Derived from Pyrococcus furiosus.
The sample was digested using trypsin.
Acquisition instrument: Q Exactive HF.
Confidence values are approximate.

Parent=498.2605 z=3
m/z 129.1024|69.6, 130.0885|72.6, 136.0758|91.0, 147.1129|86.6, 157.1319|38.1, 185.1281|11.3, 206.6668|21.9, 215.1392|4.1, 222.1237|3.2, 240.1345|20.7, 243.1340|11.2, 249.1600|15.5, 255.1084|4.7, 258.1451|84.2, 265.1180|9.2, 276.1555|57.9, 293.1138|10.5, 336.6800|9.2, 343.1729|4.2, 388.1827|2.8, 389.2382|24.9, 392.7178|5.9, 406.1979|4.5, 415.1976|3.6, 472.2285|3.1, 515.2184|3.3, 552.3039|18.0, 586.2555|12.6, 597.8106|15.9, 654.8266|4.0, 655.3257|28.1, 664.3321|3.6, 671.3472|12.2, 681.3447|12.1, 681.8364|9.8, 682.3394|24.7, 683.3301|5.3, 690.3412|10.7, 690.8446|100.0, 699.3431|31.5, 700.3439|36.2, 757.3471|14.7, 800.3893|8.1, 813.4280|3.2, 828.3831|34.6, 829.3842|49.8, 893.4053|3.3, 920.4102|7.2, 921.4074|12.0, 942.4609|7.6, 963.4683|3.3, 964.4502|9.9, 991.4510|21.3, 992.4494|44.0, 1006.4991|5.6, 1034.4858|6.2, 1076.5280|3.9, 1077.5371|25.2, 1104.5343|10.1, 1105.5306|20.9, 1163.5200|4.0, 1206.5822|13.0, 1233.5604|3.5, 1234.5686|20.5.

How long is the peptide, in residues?
Number of residues: 12.

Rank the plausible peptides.
IADRENIEYLEK - secure, 99%

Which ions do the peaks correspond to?
* 129.10 = y1-H2O
* 130.09 = y1-NH3
* 136.08 = Imm-Y
* 147.11 = y1
* 157.13 = a2
* 185.13 = b2
* 215.14 = internal IE-CO
* 243.13 = internal IE
* 258.15 = y2-H2O
* 265.12 = internal EY-CO
* 276.16 = y2
* 293.11 = internal EY
* 343.17 = internal ADR
* 389.24 = y3
* 406.20 = internal IEY
* 515.22 = internal DREN
* 552.30 = y4
* 654.83 = y10^2
* 671.35 = a6
* 681.34 = y5
* 681.84 = y11-NH3^2
* 690.34 = y11^2
* 699.34 = b6
* 1104.53 = b9

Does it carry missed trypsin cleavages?
1 found, after R4.

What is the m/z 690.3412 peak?
Peak m/z 690.3412 -> y11^2: the last 11 residues (ADRENIEYLEK), charge 2+.

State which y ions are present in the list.
y1, y2, y3, y4, y5, y10 and y11.

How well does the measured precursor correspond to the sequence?
Referenced to the computed m/z of 498.2596, the error is +1.8 ppm.